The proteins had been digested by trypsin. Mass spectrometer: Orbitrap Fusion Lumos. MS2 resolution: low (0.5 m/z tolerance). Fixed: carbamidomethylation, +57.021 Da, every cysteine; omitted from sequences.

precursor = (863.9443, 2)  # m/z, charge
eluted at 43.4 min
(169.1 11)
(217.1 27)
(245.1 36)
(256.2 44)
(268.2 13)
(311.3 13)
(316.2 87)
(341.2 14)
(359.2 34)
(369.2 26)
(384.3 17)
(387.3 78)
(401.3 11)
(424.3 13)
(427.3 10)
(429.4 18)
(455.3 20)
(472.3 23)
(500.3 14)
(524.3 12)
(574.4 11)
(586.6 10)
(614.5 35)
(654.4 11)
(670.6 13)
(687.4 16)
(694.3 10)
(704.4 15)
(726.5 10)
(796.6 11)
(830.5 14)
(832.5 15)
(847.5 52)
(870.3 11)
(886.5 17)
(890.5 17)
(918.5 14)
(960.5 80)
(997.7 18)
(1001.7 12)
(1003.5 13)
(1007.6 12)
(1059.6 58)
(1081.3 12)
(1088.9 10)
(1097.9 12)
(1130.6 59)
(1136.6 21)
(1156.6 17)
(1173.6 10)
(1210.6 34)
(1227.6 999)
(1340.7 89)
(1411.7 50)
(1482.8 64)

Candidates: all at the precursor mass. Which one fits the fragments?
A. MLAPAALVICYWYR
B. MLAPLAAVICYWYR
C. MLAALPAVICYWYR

MLAALPAVICYWYR, labeled C. Number of matched b and y ions: 10 for A, 10 for B and 16 for C.

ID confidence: high, 99%
Peak labels: a2 217.1, b2 245.1, b3 316.2, a4 359.2, b4-H2O 369.2, b4 387.3, a5 472.3, y3 524.3, y9 2+ 614.5, y5 847.5, y6 960.5, y7 1059.6, y8 1130.6, y9-NH3 1210.6, y9 1227.6, y10 1340.7, y11 1411.7, y12 1482.8